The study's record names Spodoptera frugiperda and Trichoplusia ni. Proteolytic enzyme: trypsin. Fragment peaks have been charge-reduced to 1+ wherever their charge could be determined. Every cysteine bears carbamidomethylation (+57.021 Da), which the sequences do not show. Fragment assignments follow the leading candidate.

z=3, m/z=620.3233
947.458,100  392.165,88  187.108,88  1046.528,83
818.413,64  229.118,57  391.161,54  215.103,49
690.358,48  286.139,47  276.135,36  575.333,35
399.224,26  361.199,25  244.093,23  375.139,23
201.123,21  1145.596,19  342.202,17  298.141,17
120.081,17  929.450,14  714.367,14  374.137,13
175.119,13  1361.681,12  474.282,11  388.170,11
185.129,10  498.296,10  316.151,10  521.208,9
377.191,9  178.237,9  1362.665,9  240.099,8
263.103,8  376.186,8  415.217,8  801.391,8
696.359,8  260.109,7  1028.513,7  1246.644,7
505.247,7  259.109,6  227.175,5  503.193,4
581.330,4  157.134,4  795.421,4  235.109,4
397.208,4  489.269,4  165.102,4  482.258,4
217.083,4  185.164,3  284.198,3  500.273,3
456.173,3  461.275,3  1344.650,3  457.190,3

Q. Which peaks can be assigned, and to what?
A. 157.134 = AL-CO internal, 175.119 = y1, 185.129 = AL internal, 187.108 = a2, 201.123 = TV internal, 215.103 = b2, 217.083 = DT internal, 229.118 = VE internal, 244.093 = QD internal, 284.198 = VAL internal, 286.139 = b3, 298.141 = VDT-H2O internal, 316.151 = VDT internal, 361.199 = y2, 399.224 = b4, 415.217 = VDTV internal, 474.282 = y3, 498.296 = b5, 575.333 = y4, 690.358 = y5, 696.359 = b7-H2O, 714.367 = b7, 795.421 = b8-H2O, 801.391 = y6-NH3, 818.413 = y6, 929.450 = y7-H2O, 947.458 = y7, 1028.513 = y8-H2O, 1046.528 = y8, 1145.596 = y9, 1246.644 = y10, 1344.650 = y11-NH3, 1361.681 = y11

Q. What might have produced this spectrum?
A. DVALVDTVVEQDTLWR
How sure: 0.99
Other candidates: nothing close

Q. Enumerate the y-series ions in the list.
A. y1, y2, y3, y4, y5, y6, y7, y8, y9, y10 and y11.